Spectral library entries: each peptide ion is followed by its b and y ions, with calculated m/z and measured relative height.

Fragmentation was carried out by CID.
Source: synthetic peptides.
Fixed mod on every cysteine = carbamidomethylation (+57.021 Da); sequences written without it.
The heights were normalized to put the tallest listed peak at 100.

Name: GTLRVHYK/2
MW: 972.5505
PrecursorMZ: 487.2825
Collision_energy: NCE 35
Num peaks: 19
147.113 7 y1+
159.076 1 b2+
264.169 1 b5++
272.160 2 b3+
310.176 43 y2+
332.698 18 b6++
351.706 21 y5++
408.248 4 y6++
414.230 48 b7++
428.262 8 b4+
447.235 9 y3+
458.772 34 y7++
527.330 8 b5+
546.303 5 y4+
664.389 100 b6+
702.405 4 y5+
815.489 2 y6+
827.452 61 b7+
916.536 1 y7+

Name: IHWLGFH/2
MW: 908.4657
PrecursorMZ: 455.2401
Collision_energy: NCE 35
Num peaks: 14
156.077 6 y1+
237.129 1 y4++
251.150 54 b2+
303.145 2 y2+
304.171 1 b5++
360.167 8 y3+
398.698 61 y6++
437.230 29 b3+
473.251 14 y4+
550.314 4 b4+
607.335 2 b5+
659.330 100 y5+
754.404 11 b6+
796.389 1 y6+

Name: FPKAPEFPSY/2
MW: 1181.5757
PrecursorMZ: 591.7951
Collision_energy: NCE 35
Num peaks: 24
182.081 2 y1+
245.128 3 b2+
269.113 6 y2+
271.160 1 b5++
335.682 1 b6++
366.166 60 y3+
373.223 5 b3+
409.216 2 b7++
444.261 17 b4+
457.742 21 b8++
469.735 1 y8++
501.258 31 b9++
513.234 11 y4+
518.261 25 y9++
541.313 1 b5+
642.277 1 y5+
670.356 15 b6+
739.330 10 y6+
810.367 8 y7+
817.424 100 b7+
914.477 1 b8+
938.462 8 y8+
1001.509 6 b9+
1035.515 2 y9+

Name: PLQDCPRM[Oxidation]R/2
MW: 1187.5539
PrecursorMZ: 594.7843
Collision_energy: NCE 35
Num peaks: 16
175.119 1 y1+
211.144 4 b2+
322.154 3 y2+
339.203 7 b3+
368.173 71 y5++
454.230 100 b4+
489.716 5 y7++
507.728 3 b8++
546.258 4 y8++
575.308 8 y4+
614.260 3 b5+
735.339 83 y5+
850.366 2 y6+
867.414 6 b7+
978.424 1 y7+
1014.450 6 b8+

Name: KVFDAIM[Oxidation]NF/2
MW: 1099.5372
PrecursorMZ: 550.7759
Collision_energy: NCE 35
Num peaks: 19
166.086 7 y1+
228.171 4 b2+
280.129 32 y2+
281.155 3 b5++
337.697 1 b6++
375.239 28 b3+
411.215 9 b7++
427.165 92 y3+
468.236 39 b8++
490.266 15 b4+
540.249 26 y4+
561.303 25 b5+
611.286 10 y5+
674.387 100 b6+
726.313 28 y6+
821.423 71 b7+
873.381 11 y7+
935.466 29 b8+
972.450 1 y8+

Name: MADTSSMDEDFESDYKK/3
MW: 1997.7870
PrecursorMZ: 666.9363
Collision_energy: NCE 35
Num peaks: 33
203.085 3 b2+
275.208 1 y2+
277.153 1 y4++
318.112 3 b3+
385.190 1 y6++
419.159 3 b4+
438.271 2 y3+
458.724 2 y7++
506.192 2 b5+
516.238 3 y8++
553.298 3 y4+
580.759 2 y9++
638.272 6 y10++
640.330 4 y5+
703.793 2 y11++
724.264 1 b7+
747.309 10 y12++
769.373 3 y6+
790.825 19 y13++
839.291 1 b8+
841.349 16 y14++
898.862 100 y15++
916.441 2 y7+
926.848 3 b16++
934.381 58 y16++
968.334 1 b9+
1031.468 1 y8+
1083.360 1 b10+
1160.511 1 y9+
1230.429 1 b11+
1275.538 1 y10+
1359.472 1 b12+
1561.531 1 b14+

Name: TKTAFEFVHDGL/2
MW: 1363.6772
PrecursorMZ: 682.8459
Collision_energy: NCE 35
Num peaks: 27
230.150 21 b2+
304.150 3 y3+
331.198 8 b3+
344.177 1 y6++
402.235 9 b4+
413.211 1 b7++
441.209 45 y4+
482.232 3 y8++
517.751 8 y9++
531.274 31 b9++
540.278 17 y5+
549.303 15 b5+
568.275 18 y10++
617.299 53 b11++
632.322 17 y11++
678.346 1 b6+
687.346 8 y6+
816.389 32 y7+
825.414 12 b7+
924.483 36 b8+
963.457 41 y8+
1034.494 44 y9+
1061.542 15 b9+
1135.542 100 y10+
1176.568 1 b10+
1233.590 1 b11+
1263.637 1 y11+

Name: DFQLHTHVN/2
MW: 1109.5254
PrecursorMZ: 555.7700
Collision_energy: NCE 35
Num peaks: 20
232.129 8 y2+
263.103 7 b2+
304.151 1 y5++
321.156 1 b5++
369.188 7 y3+
371.680 1 b6++
391.161 18 b3+
424.722 10 y7++
440.209 53 b7++
470.236 25 y4+
489.743 100 b8++
498.257 32 y8++
504.245 12 b4+
607.295 32 y5+
641.304 20 b5+
720.379 27 y6+
742.352 7 b6+
848.437 7 y7+
879.411 32 b7+
978.479 9 b8+

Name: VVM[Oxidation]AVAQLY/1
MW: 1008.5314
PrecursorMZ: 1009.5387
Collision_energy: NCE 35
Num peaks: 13
295.165 1 y2+
346.180 1 b3+
417.217 3 b4+
423.224 1 y3+
494.261 1 y4+
516.285 10 b5+
587.322 9 b6+
593.329 1 y5+
664.366 1 y6+
715.381 17 b7+
811.402 12 y7+
828.465 100 b8+
910.470 1 y8+

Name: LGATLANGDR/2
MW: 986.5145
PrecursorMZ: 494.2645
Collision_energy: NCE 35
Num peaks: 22
171.113 6 b2+
175.119 4 y1+
242.150 8 b3+
266.627 1 y5++
290.146 2 y2+
323.169 2 y6++
343.198 12 b4+
347.167 11 y3+
373.693 2 y7++
409.212 9 y8++
437.723 3 y9++
456.282 42 b5+
461.210 33 y4+
527.319 6 b6+
532.247 100 y5+
641.362 3 b7+
645.331 35 y6+
698.383 2 b8+
746.379 26 y7+
813.410 5 b9+
817.416 9 y8+
874.438 9 y9+

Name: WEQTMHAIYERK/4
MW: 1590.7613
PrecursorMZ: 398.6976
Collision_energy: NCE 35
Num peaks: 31
144.757 2 y3+++
147.113 2 y1+
152.111 12 y2++
199.111 1 y4+++
236.806 1 y5+++
298.164 3 y4++
303.214 1 y2+
306.171 6 y7+++
316.129 6 b2+
354.706 2 y5++
383.534 10 y9+++
390.224 100 y6++
407.171 1 b6++
426.220 10 y10+++
432.257 2 y3+
442.690 1 b7++
458.754 14 y7++
469.235 10 y11+++
482.559 15 b11+++
499.232 1 b8++
524.274 5 y8++
545.235 3 b4+
574.798 11 y9++
595.320 4 y4+
676.276 1 b5+
703.348 1 y11++
708.404 1 y5+
779.441 1 y6+
916.500 1 y7+
997.456 1 b8+
1160.519 1 b9+

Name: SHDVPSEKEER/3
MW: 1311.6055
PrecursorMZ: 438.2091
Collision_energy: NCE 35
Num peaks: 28
175.119 10 y1+
217.106 2 y3++
220.100 1 b4++
225.098 39 b2+
281.153 8 y4++
304.162 23 y2+
312.143 3 b6++
340.125 17 b3+
345.674 7 y5++
376.664 5 b7++
389.190 7 y6++
433.204 36 y3+
437.717 1 y7++
439.194 1 b4+
440.712 1 b8++
487.251 32 y8++
505.233 13 b9++
536.246 16 b5+
544.765 100 y9++
561.299 18 y4+
569.754 10 b10++
613.294 4 y10++
623.278 2 b6+
690.342 6 y5+
752.321 5 b7+
777.374 4 y6+
874.427 6 y7+
880.416 1 b8+

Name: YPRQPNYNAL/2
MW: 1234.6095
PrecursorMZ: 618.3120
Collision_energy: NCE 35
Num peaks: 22
203.139 2 y2+
261.123 1 b2+
317.182 4 y3+
378.693 2 b6++
417.224 9 b3+
460.225 6 b7++
480.245 5 y4+
488.254 3 y8++
517.246 29 b8++
536.780 17 y9++
545.283 23 b4+
552.765 100 b9++
594.288 3 y5+
642.336 2 b5+
691.341 17 y6+
756.379 20 b6+
819.400 4 y7+
919.442 23 b7+
975.501 6 y8+
1033.485 9 b8+
1072.553 1 y9+
1104.522 2 b9+

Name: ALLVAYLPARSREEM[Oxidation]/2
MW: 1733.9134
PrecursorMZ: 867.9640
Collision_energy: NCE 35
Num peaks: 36
295.096 1 y2+
298.213 10 b3+
397.281 5 b4+
424.138 1 y3+
447.709 2 y7++
468.318 8 b5+
496.235 2 y8++
534.832 1 b10++
552.777 2 y9++
578.348 1 b11++
580.240 2 y4+
631.381 22 b6+
634.309 2 y10++
656.398 28 b12++
667.272 5 y5+
669.827 3 y11++
719.361 6 y12++
720.920 57 b13++
744.465 13 b7+
775.903 5 y13++
785.441 100 b14++
823.373 6 y6+
832.445 2 y14++
841.518 3 b8+
894.410 2 y7+
912.555 1 b9+
991.463 9 y8+
1068.656 11 b10+
1104.547 3 y9+
1155.688 3 b11+
1267.610 2 y10+
1311.790 1 b12+
1338.647 2 y11+
1437.715 1 y12+
1550.800 1 y13+
1569.875 1 b14+